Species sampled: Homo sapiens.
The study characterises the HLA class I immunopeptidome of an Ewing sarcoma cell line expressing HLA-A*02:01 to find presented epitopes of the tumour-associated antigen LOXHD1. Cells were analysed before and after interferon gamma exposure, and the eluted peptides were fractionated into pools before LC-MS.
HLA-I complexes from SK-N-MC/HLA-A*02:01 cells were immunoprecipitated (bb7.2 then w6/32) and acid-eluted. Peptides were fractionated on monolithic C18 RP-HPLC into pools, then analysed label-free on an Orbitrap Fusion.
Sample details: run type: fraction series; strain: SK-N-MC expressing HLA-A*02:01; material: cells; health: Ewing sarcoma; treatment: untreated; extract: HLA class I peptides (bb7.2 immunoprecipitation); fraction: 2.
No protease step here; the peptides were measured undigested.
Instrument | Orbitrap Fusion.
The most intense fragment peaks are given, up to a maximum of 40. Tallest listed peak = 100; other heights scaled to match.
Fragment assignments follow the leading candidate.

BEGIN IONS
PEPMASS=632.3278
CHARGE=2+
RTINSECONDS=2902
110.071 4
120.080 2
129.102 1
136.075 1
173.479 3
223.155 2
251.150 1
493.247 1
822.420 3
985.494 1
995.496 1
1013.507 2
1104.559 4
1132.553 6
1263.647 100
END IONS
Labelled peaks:
1013.507 y8+
251.150 b2+
822.420 b7+
985.494 b8+
493.247 b8++
1132.553 b9+
995.496 y8-H2O+
223.155 a2+
1104.559 a9+
1263.647 precursor+
110.071 imm(H)
120.080 imm(F)
136.075 imm(Y)
Likeliest peptide: HLDRGKDYFL, probability 90%
Mods: none | Chemical formula: C58H86N16O16 | Calculated monoisotopic mass: 1262.6408 Da | Precursor error: +0.2 ppm | Matched intensity: 97% | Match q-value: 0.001 | Neutral mass: 1262.641 Da